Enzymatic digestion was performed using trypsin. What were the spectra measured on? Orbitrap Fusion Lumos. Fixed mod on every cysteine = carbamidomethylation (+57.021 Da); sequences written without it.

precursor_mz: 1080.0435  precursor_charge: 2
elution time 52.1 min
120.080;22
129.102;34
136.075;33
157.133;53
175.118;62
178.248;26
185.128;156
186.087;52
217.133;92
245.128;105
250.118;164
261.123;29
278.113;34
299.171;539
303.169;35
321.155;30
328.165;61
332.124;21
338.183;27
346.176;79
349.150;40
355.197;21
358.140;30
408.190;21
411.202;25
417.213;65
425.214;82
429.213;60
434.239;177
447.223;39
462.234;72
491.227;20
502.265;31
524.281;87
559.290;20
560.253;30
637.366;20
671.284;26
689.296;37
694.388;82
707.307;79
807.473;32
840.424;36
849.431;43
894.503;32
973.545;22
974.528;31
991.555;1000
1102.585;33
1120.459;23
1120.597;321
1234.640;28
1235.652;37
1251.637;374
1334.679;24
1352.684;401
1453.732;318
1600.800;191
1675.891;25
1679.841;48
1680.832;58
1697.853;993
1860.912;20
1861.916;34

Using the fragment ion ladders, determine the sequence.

A neutral mass of 2158.072 Da follows from the precursor at m/z 1080.0435 with charge 2+.

y series from the C-terminal end, starting value H2O + H+ (19.018):
y1 175.118: +156.100 = R
y2 338.183: +163.065 = Y
y3 425.214: +87.031 = S
y4 524.281: +99.067 = V
y5 637.366: +113.085 = L/I
y6 694.388: +57.022 = G
y7 807.473: +113.085 = L/I
y8 894.503: +87.030 = S
y9 991.555: +97.052 = P
y10 1120.597: +129.042 = E
y11 1251.637: +131.040 = M
y12 1352.684: +101.047 = T
y13 1453.732: +101.048 = T
y14 1600.800: +147.068 = F
y15 1697.853: +97.053 = P
y16 1860.912: +163.059 = Y
From the final y ion to the whole peptide (MH+): 298.17 = an unresolved gap

The b-ion series, read from the N-terminus, with a start of 1.007 (one proton):
b2 185.128: +184.121 = a gap that may be A + L/I (this step gives no order)
b3 299.171: +114.043 = N
b4 462.234: +163.063 = Y
b5 559.290: +97.056 = P

Putting the steps together: <184.121>NYPFTTMEPSLGLVSYR. This is not a full sequence. Read L as L or I.

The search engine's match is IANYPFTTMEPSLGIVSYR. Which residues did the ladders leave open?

184.121: IA, 184.121 by calculation
Calculated mass 2158.077 Da; observed 2158.072 Da.

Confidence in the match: 99%
Fragment ions:
* 120.080 = imm F
* 136.075 = imm Y
* 157.133 = a2
* 175.118 = y1
* 185.128 = b2
* 186.087 = internal AN
* 217.133 = internal PF-CO
* 245.128 = internal PF
* 250.118 = internal NY-CO
* 261.123 = internal YP
* 278.113 = internal NY
* 299.171 = b3
* 321.155 = y2-NH3
* 328.165 = internal PFT-H2O
* 338.183 = y2
* 346.176 = internal PFT
* 349.150 = internal ANY
* 355.197 = internal PSLG
* 358.140 = internal MEP
* 408.190 = y3-NH3
* 425.214 = y3
* 434.239 = a4
* 447.223 = internal PFTT
* 462.234 = b4
* 524.281 = y4
* 559.290 = b5
* 637.366 = y5
* 694.388 = y6
* 707.307 = internal PFTTME
* 807.473 = y7
* 840.424 = y15-H2O++
* 849.431 = y15++
* 894.503 = y8
* 973.545 = y9-H2O
* 974.528 = y9-NH3
* 991.555 = y9
* 1102.585 = y10-H2O
* 1120.597 = y10
* 1251.637 = y11
* 1334.679 = y12-H2O
* 1352.684 = y12
* 1453.732 = y13
* 1600.800 = y14
* 1679.841 = y15-H2O
* 1680.832 = y15-NH3
* 1697.853 = y15
* 1860.912 = y16
* 1861.916 = y16 M+1